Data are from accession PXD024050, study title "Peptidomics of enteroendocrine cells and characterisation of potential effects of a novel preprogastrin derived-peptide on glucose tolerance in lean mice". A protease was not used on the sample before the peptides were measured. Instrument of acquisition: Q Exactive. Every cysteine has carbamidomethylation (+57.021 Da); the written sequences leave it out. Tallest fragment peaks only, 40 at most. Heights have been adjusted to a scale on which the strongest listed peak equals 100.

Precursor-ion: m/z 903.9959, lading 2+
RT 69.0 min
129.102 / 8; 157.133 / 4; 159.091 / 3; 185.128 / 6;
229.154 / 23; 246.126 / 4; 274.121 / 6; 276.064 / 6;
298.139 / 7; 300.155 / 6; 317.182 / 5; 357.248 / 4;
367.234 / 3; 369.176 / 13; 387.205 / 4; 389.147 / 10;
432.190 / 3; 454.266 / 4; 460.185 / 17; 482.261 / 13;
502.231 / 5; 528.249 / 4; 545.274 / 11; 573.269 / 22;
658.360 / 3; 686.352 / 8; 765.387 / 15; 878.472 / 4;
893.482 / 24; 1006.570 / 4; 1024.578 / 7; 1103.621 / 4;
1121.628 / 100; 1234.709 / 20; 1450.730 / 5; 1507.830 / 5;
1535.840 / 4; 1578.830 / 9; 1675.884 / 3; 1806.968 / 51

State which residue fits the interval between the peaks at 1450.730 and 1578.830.
The distance between the peaks is 128.100, which fits the residue mass of lysine (K), 128.095.

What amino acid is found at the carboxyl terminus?
Leucine or isoleucine, L/I.

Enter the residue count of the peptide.
Peptide length = 16 residues.

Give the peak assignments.
229.154	y2 +PL
357.248	y3 +K
1024.578	y9
1121.628	y10 +P
1234.709	y11 +L
1507.830	y13 +CI
185.128	b2 +AL
300.155	b3 +D
460.185	b4 +C
573.269	b5 +I
686.352	b6 +L
1450.730	b13
1578.830	b14 +K
1675.884	b15 +P
454.266	y4-H2O
1006.570	y9-H2O
1103.621	y10-H2O
157.133	a2
432.190	a4
545.274	a5
658.360	a6
1806.968	precursor
246.126	internal-CI-CO
274.121	internal-CI
276.064	internal-DC
387.205	internal-CIL
389.147	internal-LDC
502.231	internal-LDCI

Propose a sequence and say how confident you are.
ALDCILPPTRPTDKPL
Certainty: secure

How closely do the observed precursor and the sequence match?
Computed m/z 903.9928, giving +3.5 ppm error.